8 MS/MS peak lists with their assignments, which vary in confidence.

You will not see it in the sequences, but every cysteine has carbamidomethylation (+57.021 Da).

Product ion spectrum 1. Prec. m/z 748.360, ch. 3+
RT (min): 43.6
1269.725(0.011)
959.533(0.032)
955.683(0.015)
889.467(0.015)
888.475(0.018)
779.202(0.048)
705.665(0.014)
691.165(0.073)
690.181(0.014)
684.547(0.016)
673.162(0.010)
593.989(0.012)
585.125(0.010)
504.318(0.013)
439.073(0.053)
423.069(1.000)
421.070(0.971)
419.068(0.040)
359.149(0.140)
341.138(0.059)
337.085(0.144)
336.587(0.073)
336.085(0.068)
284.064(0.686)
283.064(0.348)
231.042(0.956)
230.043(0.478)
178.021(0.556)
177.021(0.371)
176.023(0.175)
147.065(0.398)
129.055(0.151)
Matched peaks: none made
Best candidate: none found

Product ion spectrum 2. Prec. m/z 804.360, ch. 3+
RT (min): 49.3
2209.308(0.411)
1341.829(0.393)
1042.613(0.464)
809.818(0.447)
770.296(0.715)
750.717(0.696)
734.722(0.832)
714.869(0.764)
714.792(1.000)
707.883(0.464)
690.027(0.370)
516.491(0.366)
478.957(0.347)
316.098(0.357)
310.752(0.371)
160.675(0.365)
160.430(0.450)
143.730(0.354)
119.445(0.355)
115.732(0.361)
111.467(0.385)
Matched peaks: none made
Best candidate: no confident match

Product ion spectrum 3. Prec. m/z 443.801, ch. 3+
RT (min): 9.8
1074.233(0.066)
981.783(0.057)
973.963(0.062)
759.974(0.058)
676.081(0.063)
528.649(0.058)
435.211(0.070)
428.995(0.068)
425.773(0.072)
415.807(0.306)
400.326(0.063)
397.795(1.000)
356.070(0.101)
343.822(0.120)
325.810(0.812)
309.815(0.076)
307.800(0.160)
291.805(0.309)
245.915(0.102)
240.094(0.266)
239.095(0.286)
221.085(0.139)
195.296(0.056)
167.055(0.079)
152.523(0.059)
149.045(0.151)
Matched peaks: none made
Best candidate: unknown

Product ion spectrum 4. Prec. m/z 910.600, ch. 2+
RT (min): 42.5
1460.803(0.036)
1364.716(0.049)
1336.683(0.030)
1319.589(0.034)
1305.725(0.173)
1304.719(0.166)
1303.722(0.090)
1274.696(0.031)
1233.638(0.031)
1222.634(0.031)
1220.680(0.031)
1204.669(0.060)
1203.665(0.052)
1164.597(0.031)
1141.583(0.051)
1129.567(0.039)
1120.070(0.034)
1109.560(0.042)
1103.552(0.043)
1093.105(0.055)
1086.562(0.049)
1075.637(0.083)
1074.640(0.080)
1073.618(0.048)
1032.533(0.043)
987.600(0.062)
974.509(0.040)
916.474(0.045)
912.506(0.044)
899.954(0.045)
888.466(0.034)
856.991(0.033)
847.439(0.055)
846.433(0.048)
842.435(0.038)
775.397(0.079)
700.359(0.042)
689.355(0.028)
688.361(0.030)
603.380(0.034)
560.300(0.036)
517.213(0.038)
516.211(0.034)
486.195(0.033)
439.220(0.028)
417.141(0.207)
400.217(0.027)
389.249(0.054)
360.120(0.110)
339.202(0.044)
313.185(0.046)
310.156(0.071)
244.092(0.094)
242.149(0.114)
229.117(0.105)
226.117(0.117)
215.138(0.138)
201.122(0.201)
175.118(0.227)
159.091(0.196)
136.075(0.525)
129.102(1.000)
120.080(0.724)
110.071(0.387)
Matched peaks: none made
Best candidate: unknown

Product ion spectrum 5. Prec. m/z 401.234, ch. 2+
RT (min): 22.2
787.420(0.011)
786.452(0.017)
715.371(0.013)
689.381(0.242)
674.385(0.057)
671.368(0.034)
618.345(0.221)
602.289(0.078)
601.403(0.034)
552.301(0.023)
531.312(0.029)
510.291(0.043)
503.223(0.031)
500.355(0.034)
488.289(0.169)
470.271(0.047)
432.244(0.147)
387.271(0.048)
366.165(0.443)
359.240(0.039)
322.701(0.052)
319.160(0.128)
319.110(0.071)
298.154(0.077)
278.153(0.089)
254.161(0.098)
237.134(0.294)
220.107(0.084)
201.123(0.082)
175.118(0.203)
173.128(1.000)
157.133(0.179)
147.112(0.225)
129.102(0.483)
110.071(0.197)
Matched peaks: {"y1": 147.112, "y2": 278.153, "y4": 488.289, "y1-H2O": 129.102}
Best candidate: KQGIPMK, 0.35; else another sequence or form, 0.65

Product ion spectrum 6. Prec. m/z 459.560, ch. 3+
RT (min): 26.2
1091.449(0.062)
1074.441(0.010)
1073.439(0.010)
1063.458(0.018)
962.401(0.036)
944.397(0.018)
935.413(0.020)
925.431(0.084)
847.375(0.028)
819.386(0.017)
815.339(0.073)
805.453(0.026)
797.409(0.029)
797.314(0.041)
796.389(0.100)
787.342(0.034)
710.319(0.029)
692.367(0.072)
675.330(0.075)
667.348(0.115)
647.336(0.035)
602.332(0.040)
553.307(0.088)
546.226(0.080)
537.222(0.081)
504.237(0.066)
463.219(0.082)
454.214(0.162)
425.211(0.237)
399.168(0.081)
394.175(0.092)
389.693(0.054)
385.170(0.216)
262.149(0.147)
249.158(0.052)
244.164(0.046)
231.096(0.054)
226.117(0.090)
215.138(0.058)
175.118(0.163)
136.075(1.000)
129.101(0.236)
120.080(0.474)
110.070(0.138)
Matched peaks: none made
Best candidate: no peptide assigned

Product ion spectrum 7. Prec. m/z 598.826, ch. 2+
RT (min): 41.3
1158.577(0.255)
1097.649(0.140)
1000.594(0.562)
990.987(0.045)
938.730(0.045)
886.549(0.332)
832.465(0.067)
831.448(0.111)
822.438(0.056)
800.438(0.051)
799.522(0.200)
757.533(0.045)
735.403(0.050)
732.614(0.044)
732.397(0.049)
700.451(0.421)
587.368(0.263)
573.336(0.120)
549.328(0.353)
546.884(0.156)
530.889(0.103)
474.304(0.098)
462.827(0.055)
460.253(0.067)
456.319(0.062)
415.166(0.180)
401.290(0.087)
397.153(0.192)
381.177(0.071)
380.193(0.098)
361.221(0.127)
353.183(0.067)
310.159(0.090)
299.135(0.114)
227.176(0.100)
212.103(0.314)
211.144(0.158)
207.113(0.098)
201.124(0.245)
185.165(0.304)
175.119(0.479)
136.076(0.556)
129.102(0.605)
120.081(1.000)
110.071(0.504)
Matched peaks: none made
Best candidate: no confident match

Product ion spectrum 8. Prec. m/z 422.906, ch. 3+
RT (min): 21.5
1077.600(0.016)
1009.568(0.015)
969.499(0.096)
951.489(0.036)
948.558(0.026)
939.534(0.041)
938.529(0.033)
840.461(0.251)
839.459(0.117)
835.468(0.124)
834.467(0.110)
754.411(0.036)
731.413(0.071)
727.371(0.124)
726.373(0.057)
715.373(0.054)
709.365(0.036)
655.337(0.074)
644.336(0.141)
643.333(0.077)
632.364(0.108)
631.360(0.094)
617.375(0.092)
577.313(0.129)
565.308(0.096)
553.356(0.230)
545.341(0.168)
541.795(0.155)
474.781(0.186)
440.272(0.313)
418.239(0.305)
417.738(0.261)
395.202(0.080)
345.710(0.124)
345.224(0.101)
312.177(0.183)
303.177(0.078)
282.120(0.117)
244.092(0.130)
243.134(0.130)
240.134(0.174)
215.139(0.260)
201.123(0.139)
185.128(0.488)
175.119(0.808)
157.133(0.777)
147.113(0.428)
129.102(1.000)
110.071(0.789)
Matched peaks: {"y1": 147.113, "y6": 727.371, "y7": 840.461, "y8": 969.499, "y9^2+": 541.795, "y10^2+": 577.313, "b2": 185.128, "y1-H2O": 129.102, "y6-H2O": 709.365, "y8-H2O": 951.489, "a2": 157.133, "internal HEK": 395.202, "Imm-H": 110.071}
Best candidate: LALELEHEKGK, 0.95

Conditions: The sample derives from Homo sapiens. The enzyme used for digestion was trypsin. Fragmentation was carried out by HCD.